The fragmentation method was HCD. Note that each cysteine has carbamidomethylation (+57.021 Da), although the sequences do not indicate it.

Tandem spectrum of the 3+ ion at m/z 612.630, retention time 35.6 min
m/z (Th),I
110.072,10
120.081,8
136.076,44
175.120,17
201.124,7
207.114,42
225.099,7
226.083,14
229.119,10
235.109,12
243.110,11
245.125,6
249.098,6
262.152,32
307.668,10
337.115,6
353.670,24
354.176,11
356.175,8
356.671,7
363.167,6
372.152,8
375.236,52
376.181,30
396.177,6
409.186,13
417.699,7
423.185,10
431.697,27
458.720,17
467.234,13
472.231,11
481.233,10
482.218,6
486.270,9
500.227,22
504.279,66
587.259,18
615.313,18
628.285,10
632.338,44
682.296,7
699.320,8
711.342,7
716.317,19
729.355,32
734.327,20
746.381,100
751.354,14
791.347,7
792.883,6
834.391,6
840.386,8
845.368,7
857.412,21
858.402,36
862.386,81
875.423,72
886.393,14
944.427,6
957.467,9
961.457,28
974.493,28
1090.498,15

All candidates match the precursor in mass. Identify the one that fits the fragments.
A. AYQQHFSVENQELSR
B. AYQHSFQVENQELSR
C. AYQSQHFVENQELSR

Answer: B
Count of matched b and y ions: 16 for A, 18 for B and 15 for C.

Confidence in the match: very high, 99%
Annotated peaks: imm. H = 110.072 | imm. F = 120.081 | imm. Y = 136.076 | y1+ = 175.120 | LS internal = 201.124 | a2+ = 207.114 | HS internal = 225.099 | VE internal = 229.119 | b2+ = 235.109 | NQ internal = 243.110 | y2-NH3+ = 245.125 | y2+ = 262.152 | y5-H2O++ = 307.668 | b3+ = 363.167 | ENQ internal = 372.152 | y3+ = 375.236 | b7-NH3++ = 423.185 | b7++ = 431.697 | b8-H2O++ = 472.231 | b8++ = 481.233 | b4-H2O+ = 482.218 | y4-H2O+ = 486.270 | b4+ = 500.227 | y4+ = 504.279 | b5+ = 587.259 | y5-NH3+ = 615.313 | y5+ = 632.338 | b6-H2O+ = 716.317 | y6-NH3+ = 729.355 | b6+ = 734.327 | y6+ = 746.381 | y13-NH3++ = 792.883 | a7+ = 834.391 | b7-NH3+ = 845.368 | y7-H2O+ = 857.412 | y7-NH3+ = 858.402 | b7+ = 862.386 | y7+ = 875.423 | b8-NH3+ = 944.427 | y8-NH3+ = 957.467 | b8+ = 961.457 | y8+ = 974.493 | b9+ = 1090.498